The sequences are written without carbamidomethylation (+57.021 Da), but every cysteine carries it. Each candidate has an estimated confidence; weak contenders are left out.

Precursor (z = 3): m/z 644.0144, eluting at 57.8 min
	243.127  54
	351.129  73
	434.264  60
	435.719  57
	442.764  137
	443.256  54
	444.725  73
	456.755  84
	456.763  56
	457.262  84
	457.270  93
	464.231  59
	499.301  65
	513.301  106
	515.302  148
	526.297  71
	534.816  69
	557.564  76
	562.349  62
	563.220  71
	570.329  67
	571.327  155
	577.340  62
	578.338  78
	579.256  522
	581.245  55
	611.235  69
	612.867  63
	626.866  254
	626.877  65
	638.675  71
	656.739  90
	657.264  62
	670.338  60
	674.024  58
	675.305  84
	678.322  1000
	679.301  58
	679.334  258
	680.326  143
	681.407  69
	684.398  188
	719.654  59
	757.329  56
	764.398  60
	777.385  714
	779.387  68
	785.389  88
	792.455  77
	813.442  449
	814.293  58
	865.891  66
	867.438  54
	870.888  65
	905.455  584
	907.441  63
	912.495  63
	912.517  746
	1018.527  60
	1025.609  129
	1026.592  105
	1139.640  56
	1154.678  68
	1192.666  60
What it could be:
#1 KLSNAGIEVIQVVDSAMR (almost certain, 99%)
PTMs: none | Monoisotopic mass: 1929.0353 Da | Mass error: -7.2 ppm | Intensity explained: 58% | Bond coverage: 10 of 17 | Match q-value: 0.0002 | Species: Candidatus Lokiarchaeum | Observed mass: 1929.021 Da | Order not shown by the fragments: K1-N4, A5-G6, S15-R18
Peak labels: 443.256: b4 | 456.763: b9 2+ | 464.231: y4 | 513.301: b10 2+ | 571.327: b6 | 577.340: b11 2+ | 579.256: y5 | 626.866: b12 2+ | 678.322: y6 | 684.398: b7 | 777.385: y7 | 813.442: b8 | 905.455: y8 | 912.517: b9 | 1018.527: y9 | 1025.609: b10

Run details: Sample: Candidatus Lokiarchaeum ossiferum. The sample: material: formaldehyde-crosslinked cell lysate; treatment: anti-Lokiactin antibody pull-down; extract: immunoprecipitation, on-bead digest. Protease: trypsin. Instrument used: timsTOF HT.